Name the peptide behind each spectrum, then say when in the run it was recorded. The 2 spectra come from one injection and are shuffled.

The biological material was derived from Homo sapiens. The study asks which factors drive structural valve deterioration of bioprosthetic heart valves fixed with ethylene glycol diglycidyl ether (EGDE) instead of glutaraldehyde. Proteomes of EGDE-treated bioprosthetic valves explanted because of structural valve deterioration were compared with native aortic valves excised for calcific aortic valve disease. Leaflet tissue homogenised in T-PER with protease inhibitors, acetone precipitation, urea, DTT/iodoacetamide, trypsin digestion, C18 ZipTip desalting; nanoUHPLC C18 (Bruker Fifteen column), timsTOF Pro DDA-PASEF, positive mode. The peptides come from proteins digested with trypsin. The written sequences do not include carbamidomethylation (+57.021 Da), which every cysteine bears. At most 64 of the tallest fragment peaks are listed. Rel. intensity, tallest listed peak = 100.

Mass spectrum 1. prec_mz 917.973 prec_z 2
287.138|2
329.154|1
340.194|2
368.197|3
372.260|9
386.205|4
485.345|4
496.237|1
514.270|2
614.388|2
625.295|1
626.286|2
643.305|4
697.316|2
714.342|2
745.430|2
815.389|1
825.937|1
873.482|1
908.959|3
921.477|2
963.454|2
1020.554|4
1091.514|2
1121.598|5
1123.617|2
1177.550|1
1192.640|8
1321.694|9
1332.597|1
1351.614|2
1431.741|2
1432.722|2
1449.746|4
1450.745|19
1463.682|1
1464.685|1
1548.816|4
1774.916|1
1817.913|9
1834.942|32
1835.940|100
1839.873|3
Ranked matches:
* ANTVQEATFQMELPKK - near certain, 99%
Labelled peaks: b3+ at 287.138 | b4-H2O+ at 368.197 | y3+ at 372.260 | b4+ at 386.205 | y4+ at 485.345 | b5+ at 514.270 | y5+ at 614.388 | b6-H2O+ at 625.295 | b6-NH3+ at 626.286 | b6+ at 643.305 | b7-NH3+ at 697.316 | b7+ at 714.342 | y6+ at 745.430 | b8+ at 815.389 | y7+ at 873.482 | parent-H2O++ at 908.959 | y8+ at 1020.554 | y9+ at 1121.598 | y10+ at 1192.640 | y11+ at 1321.694 | b12-H2O+ at 1332.597 | y12-H2O+ at 1431.741 | y12-NH3+ at 1432.722 | y12+ at 1449.746 | b13+ at 1463.682 | b13+ iso1 at 1464.685 | y13+ at 1548.816 | parent+ at 1834.942
Retention time: 23.1 min

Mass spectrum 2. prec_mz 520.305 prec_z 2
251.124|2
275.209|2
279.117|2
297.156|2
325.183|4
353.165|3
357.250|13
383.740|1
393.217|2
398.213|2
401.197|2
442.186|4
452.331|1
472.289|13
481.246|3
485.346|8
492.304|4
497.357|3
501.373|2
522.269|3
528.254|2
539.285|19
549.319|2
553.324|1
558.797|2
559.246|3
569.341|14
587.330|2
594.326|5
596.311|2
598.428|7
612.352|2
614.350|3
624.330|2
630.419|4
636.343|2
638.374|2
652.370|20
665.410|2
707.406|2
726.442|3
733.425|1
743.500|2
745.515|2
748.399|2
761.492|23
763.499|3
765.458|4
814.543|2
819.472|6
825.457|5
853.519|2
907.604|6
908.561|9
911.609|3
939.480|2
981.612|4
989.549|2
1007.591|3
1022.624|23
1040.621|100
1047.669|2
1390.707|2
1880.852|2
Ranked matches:
* MFYIKPIK - near certain, 99%
Labelled peaks: a2+ at 251.124 | b2+ at 279.117 | y3+ at 357.250 | b3+ at 442.186 | y4+ at 485.346 | y5+ at 598.428 | y6+ at 761.492 | y7+ at 908.561
Retention time: 21.0 min